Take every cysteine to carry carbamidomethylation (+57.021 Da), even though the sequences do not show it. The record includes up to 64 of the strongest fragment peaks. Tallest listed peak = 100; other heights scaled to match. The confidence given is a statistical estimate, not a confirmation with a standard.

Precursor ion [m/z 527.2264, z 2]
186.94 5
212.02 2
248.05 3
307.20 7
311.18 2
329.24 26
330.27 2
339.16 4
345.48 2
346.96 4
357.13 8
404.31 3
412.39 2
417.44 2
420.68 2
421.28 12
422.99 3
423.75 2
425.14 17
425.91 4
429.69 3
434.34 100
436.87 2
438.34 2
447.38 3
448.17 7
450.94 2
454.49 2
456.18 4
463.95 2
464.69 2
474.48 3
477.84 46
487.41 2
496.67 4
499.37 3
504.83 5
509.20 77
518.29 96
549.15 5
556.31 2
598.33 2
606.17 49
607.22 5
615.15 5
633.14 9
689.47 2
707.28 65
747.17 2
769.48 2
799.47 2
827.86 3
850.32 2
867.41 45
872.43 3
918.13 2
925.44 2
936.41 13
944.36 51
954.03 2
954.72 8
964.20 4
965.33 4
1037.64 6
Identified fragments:
307.20	y2 +CK
421.28	y3 +N
549.15	y4 +Q
606.17	y5 +G
707.28	y6 +T
867.41	y7 +C
434.34	y7 2+
477.84	y8 2+ +S
186.94	b2 +VS
346.96	b3 +C
448.17	b4 +T
633.14	b6 +GQ
747.17	b7 +N
425.14	y7-H2O 2+
936.41	y8-H2O
329.24	b3-H2O
615.15	b6-H2O
518.29	prec-H2O 2+
607.22	y5 M+1
Ranking:
1) VSCTGQNCK (prob. 99%)
Formula: C39H68N14O16S2
Calculated mass: 1052.4379 Da
Bonds covered: 7 of 8
Protein match: Spider silk-constituting element SpiCE-NMa2A5 (SpiCE-NMa2A5, A0A8X6USZ9)
Position in protein: 58-66
Taxon: Nephila pilipes
Precursor neutral mass: 1052.438 Da
Order not fixed by the main ion series: C8-K9

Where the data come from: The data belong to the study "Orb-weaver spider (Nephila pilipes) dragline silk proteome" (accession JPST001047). The sample was taken from Nephila pilipes. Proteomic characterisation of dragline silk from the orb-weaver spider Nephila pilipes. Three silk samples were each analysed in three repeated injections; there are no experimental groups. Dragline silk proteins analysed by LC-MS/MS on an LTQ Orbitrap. Sample details: material: dragline silk. The peptides result from digestion with trypsin. Instrument of acquisition: LTQ Orbitrap. Low-resolution MS/MS; allow 0.5 m/z on fragment masses.